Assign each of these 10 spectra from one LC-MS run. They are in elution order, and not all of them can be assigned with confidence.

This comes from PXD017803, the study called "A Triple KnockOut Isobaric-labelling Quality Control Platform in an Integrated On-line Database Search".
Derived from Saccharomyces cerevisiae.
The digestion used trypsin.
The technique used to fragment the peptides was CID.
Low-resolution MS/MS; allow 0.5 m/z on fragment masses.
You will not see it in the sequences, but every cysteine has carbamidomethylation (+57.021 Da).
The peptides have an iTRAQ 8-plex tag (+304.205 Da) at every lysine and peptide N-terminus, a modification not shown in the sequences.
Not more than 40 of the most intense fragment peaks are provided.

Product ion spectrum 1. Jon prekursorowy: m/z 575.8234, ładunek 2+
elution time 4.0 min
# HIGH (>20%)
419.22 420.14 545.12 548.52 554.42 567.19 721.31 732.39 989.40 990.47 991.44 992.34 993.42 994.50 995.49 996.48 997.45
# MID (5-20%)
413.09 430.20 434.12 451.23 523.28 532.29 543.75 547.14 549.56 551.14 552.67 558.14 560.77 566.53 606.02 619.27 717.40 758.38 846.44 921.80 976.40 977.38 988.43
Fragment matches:
- 430.20: y4+
- 717.40: y7+ +ISS
- 434.12: b1+ +E
- 547.14: b2+ +I
- 721.31: b4+ +SS
- 976.40: b7+ +PGT
- 413.09: y4-NH3+
Hits:
  EISSPGTR, 55%
  other, 45%

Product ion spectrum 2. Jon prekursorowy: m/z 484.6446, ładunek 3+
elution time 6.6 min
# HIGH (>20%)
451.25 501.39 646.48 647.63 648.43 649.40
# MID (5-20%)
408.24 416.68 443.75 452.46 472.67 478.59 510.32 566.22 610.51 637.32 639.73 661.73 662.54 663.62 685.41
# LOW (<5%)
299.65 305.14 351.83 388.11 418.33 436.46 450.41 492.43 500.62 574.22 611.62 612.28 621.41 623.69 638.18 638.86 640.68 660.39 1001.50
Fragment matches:
- 451.25: y1+ +K
- 566.22: y2+ +D
- 637.32: y3+ +A
- 351.83: b4++
- 408.24: b5++ +I
- 443.75: b6++ +A
- 1001.50: b7+ +D
- 501.39: b7++
- 638.18: y3+ isotope
Hits:
  ARIGIADK, 60%
  RVAALADK, 5%
  other, 35%
More than one sequence is compatible with the scan.

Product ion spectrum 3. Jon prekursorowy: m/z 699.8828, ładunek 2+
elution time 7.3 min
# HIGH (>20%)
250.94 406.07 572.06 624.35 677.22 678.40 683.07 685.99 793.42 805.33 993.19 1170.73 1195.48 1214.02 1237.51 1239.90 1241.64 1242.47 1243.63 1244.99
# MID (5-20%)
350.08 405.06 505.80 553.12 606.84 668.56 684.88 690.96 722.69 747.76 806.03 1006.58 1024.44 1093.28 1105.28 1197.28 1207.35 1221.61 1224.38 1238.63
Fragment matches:
- 805.33: y7+
- 993.19: y9+ +ST
- 406.07: b1+ +T
- 1024.44: b7+
- 1224.38: b9+ +LS
- 690.96: prec-H2O++
Hits:
  TSTPTTMLSR, 90%
Mods: only the fixed ones
Monoisotopic mass: 1397.7491 Da
Residues whose order the peaks leave open: S2-T3, P4-M7, L8-S9

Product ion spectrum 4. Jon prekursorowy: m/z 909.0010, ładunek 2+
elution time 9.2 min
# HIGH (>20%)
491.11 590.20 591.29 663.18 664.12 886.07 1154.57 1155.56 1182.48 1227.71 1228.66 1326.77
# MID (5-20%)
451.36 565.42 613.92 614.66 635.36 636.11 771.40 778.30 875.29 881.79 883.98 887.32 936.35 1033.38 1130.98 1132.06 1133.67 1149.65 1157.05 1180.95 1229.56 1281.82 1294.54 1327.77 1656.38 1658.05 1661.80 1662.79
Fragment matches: no assignments
Hits: unassigned

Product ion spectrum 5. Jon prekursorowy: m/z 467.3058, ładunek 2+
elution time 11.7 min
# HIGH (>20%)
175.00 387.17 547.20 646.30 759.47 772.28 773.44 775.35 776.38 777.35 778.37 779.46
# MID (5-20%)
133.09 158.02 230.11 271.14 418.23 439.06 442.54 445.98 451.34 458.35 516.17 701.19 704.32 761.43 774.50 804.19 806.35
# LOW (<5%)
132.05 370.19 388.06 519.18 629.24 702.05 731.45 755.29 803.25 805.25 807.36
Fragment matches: no assignments
Hits: unidentified

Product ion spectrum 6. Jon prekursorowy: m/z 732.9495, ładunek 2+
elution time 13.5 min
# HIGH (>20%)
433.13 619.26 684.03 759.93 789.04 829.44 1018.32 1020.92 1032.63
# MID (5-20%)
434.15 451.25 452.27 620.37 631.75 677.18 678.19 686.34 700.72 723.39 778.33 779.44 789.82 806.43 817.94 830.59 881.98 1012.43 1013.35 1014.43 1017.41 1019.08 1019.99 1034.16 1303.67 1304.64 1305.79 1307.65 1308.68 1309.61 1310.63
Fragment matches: no assignments
Hits: no reliable match

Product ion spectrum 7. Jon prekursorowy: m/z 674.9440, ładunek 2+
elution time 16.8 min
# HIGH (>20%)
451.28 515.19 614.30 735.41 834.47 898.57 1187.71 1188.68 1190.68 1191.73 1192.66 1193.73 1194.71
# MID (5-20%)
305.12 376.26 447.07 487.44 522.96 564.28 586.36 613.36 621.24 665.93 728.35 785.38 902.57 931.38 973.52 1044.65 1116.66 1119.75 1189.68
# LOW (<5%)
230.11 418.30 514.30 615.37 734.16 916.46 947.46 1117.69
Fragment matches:
- 451.28: y1+ +K
- 564.28: y2+ +I
- 621.24: y3+ +G
- 735.41: y5+ +GG
- 834.47: y6+ +V
- 947.46: y7+ +L
- 515.19: b2+ +PL
- 614.30: b3+ +V
- 728.35: b5+ +GG
- 785.38: b6+ +G
- 898.57: b7+ +I
- 586.36: a3+
- 665.93: prec-H2O++
- 615.37: b3+ isotope
Hits:
  PLVGGGIK, 85%
  other, 15%
Mods: only the fixed ones
Monoisotopic mass: 1347.8699 Da
Residues whose order the peaks leave open: none

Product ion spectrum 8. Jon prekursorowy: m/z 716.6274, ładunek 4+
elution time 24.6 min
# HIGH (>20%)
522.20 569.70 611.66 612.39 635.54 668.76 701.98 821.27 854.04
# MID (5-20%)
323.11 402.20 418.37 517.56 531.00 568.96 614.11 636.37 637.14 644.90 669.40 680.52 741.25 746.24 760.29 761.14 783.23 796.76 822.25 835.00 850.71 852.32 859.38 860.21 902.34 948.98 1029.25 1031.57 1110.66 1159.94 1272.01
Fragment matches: no assignments
Hits: unknown

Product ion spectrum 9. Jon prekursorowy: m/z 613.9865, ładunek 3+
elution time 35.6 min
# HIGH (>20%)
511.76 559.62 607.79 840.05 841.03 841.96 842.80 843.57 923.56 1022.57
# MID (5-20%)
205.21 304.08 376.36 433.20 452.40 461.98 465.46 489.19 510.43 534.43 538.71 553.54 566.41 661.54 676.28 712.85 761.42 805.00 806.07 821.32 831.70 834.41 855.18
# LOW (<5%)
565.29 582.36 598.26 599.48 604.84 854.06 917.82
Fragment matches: no assignments
Hits: no confident match

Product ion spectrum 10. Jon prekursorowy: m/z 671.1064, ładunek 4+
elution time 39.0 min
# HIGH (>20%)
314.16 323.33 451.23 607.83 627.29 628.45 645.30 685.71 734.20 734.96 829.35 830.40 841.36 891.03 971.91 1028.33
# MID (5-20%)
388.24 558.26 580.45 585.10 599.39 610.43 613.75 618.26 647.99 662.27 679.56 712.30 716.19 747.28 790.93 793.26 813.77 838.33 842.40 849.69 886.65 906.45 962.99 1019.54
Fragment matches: no assignments
Hits: no reliable match